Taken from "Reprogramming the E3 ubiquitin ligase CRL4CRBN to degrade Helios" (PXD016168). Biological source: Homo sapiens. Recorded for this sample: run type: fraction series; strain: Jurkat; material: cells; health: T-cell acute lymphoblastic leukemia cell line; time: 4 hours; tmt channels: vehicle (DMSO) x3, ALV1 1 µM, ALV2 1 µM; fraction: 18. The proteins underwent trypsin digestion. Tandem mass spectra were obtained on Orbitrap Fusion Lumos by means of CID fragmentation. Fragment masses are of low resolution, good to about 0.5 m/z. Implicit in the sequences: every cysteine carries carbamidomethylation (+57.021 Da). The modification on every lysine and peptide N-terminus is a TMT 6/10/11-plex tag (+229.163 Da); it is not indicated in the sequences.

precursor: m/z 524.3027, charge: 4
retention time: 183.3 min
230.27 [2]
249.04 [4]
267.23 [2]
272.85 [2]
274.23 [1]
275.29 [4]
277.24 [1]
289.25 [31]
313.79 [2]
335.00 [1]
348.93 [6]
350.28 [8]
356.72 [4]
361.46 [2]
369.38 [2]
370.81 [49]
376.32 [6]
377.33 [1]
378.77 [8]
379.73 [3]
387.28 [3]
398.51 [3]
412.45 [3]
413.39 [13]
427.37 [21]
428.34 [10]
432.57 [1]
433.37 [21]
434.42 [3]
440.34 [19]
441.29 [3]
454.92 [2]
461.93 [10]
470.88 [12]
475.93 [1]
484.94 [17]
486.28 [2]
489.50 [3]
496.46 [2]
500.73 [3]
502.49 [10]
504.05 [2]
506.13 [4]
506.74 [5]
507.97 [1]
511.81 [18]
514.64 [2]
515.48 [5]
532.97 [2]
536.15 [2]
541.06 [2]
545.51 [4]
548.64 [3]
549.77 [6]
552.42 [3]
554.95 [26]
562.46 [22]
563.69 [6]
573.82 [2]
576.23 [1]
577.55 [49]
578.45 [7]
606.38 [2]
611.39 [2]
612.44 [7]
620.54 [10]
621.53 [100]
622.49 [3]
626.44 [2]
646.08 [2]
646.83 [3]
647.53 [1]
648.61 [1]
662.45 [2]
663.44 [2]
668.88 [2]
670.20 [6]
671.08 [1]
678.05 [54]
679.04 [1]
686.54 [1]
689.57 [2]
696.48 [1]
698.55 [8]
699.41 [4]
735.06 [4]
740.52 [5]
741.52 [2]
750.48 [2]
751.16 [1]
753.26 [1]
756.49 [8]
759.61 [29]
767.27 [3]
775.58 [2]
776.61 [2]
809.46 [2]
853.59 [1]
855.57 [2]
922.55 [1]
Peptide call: PLHYISWLVGHEGK (0.99)
Modified residues: only the fixed ones
Error: -0.5 ppm
Bonds covered: 12 of 13
Source protein: Nardilysin (NRDC, O43847)
Residues: 457-470
Precursor neutral mass: 2093.182 Da
Ion assignments: 376.32 [y(1) +K] | 433.37 [y(2) +G] | 562.46 [y(3) +E] | 756.49 [y(5) +GH] | 855.57 [y(6) +V] | 484.94 [y(7)^2 +L] | 621.53 [y(9)^2 +SW] | 678.05 [y(10)^2 +I] | 759.61 [y(11)^2 +Y] | 440.34 [b(2) +PL] | 289.25 [b(3)^2 +H] | 740.52 [b(4) +Y] | 370.81 [b(4)^2] | 427.37 [b(5)^2 +I] | 470.88 [b(6)^2 +S] | 620.54 [b(8)^2 +WL] | 698.55 [b(10)^2 +VG] | 511.81 [b(11)^3 +H] | 412.45 [a(2)] | 554.95 [b(7)-H2O^2 or b(12)^3] | 577.55 [b(3) or y(8)^2] | 377.33 [y(1) 13C] | 434.42 [y(2) 13C] | 441.29 [b(2) 13C] | 741.52 [b(4) 13C]